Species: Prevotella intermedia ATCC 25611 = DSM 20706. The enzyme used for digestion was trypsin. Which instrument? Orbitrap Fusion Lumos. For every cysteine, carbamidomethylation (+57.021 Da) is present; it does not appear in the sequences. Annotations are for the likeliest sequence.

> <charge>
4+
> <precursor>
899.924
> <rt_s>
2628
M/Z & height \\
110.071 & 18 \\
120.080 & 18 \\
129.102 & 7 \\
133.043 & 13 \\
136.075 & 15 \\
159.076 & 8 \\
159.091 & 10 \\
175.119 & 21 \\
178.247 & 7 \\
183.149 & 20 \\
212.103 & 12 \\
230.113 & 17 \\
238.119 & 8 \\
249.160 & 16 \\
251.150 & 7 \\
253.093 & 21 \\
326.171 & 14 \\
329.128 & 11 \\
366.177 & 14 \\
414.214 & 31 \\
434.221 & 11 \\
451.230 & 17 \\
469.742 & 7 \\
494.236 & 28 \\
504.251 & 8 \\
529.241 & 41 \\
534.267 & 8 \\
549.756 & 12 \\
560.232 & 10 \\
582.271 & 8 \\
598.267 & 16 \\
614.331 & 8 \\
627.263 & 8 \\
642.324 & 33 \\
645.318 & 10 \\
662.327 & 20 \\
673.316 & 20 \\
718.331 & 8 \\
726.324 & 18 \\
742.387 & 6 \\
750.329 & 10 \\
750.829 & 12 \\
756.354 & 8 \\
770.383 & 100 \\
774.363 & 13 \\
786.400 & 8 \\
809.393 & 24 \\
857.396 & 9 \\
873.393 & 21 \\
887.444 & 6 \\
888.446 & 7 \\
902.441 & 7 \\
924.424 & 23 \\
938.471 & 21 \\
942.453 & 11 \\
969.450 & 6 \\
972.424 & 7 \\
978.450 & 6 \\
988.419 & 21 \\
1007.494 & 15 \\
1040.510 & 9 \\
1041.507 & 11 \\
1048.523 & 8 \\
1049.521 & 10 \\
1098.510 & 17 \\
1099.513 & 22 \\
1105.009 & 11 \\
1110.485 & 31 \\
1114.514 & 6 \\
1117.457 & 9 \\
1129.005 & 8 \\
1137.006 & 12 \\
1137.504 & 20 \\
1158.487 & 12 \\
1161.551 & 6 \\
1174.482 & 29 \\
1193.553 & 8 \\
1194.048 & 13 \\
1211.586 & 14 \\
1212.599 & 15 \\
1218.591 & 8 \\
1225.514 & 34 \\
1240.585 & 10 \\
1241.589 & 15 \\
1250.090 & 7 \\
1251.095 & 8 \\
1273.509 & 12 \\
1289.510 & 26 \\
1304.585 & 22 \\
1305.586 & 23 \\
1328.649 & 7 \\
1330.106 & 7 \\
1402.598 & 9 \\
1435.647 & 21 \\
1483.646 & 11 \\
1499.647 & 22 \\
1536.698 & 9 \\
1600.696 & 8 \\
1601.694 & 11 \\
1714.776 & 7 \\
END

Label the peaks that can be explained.
175.119: y1 +R, 451.230: y3 +FE, 598.267: y4 +M(+15.99), 726.324: y5 +Q, 873.393: y6 +F, 988.419: y7 +D, 1117.457: y8 +E, 1174.482: y9 +G, 1289.510: y10 +D, 1402.598: y11 +I, 1499.647: y12 +P, 750.329: y12 2+, 1600.696: y13 +T, 857.396: y14 2+ +I, 1137.006: y19 2+, 1193.553: y20 2+ +I, 1250.090: y21 2+ +L, 1330.106: y22 2+ +C, 414.214: b3 +YIH, 529.241: b4 +D, 642.324: b5 +I, 770.383: b6 +Q, 434.221: b7 2+ +P, 938.471: b8 +A, 469.742: b8 2+, 1098.510: b9 +C, 549.756: b9 2+, 1211.586: b10 +L, 942.453: b16 2+, 1049.521: b18 2+ +IT, 534.267: y4-CH4SO, 662.327: y5-CH4SO, 809.393: y6-CH4SO, 924.424: y7-CH4SO, 1110.485: y9-CH4SO, 1225.514: y10-CH4SO, 1435.647: y12-CH4SO, 718.331: y12-CH4SO 2+, 1536.698: y13-CH4SO, 1105.009: y19-CH4SO 2+, 1161.551: y20-CH4SO 2+, 1040.510: b18-H2O 2+, 249.160: a2, 614.331: a5, 742.387: a6, 251.150: internal IH, 253.093: internal HD, 326.171: internal PID, 329.128: internal PAC, 366.177: internal IHD, 494.236: internal HDIQ, 627.263: internal PIDGED, 110.071: Imm-H, 120.080: Imm-F, 133.043: Imm-C(cam), 136.075: Imm-Y, 750.829: y12 2+ isotope, 1099.513: b9 isotope, 1137.504: y19 2+ isotope, 1194.048: y20 2+ isotope, 1212.599: b10 isotope, 1601.694: y13 isotope

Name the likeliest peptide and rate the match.
YIHDIQPACLIGNNHHITPIDGEDFQM(+15.99)FER, 99%

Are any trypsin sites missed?
There are none.

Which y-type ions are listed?
y1, y3, y4, y5, y6, y7, y8, y9, y10, y11, y12, y13, y14, y19, y20, y21 and y22.

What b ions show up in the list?
b3, b4, b5, b6, b7, b8, b9, b10, b16 and b18.

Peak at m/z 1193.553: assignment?
The signal at m/z 1193.553 is annotated y20 2+: the last 20 residues (IGNNHHITPIDGEDFQMFER), charge 2+.